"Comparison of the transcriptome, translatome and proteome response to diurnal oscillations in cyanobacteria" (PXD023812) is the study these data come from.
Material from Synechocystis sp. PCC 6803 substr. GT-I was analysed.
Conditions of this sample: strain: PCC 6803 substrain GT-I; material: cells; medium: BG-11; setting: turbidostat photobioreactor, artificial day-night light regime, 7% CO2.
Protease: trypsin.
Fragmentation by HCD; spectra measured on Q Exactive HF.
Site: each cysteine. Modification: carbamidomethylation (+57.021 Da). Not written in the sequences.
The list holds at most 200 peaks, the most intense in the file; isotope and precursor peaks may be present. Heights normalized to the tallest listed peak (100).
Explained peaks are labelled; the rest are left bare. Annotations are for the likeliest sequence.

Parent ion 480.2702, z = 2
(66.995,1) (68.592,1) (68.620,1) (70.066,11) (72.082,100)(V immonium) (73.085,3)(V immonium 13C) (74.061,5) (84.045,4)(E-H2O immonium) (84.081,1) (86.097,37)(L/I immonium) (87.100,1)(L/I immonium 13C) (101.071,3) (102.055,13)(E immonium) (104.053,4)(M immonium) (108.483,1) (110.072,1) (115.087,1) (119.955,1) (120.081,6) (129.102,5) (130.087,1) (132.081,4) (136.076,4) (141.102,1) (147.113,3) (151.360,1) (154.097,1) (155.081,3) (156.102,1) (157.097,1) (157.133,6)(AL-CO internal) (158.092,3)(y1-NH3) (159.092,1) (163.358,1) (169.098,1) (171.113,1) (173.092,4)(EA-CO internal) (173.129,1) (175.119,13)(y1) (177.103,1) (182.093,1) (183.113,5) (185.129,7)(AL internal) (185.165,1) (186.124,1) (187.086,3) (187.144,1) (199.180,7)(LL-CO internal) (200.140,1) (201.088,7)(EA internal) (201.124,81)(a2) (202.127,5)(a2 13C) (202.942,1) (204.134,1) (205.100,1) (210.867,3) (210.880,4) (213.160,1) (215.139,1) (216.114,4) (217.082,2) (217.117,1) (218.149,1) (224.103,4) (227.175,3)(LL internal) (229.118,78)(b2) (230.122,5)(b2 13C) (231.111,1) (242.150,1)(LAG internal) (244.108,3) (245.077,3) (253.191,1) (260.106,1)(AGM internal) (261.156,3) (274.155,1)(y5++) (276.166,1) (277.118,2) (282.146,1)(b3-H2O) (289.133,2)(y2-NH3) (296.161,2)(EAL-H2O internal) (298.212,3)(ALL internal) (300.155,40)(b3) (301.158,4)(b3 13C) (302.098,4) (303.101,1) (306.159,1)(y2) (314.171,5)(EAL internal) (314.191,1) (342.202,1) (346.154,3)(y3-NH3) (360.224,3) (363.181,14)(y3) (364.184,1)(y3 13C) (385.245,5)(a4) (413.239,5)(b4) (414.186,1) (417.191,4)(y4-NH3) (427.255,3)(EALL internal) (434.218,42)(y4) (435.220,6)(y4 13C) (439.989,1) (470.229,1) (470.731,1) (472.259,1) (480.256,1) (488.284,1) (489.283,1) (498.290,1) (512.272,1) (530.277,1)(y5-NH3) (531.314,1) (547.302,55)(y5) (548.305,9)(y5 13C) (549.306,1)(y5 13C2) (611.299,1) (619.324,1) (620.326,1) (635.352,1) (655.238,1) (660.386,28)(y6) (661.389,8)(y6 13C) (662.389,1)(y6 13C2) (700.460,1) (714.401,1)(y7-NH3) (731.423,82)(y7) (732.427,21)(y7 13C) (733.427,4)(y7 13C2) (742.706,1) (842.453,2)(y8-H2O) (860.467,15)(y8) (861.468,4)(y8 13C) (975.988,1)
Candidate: VEALLAGMR
Reliability: very strong
Mods: none
Elemental formula: C41H74N12O12S
Matched intensity: 85%
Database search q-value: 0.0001
Species: Synechocystis sp.
Measured neutral mass: 958.526 Da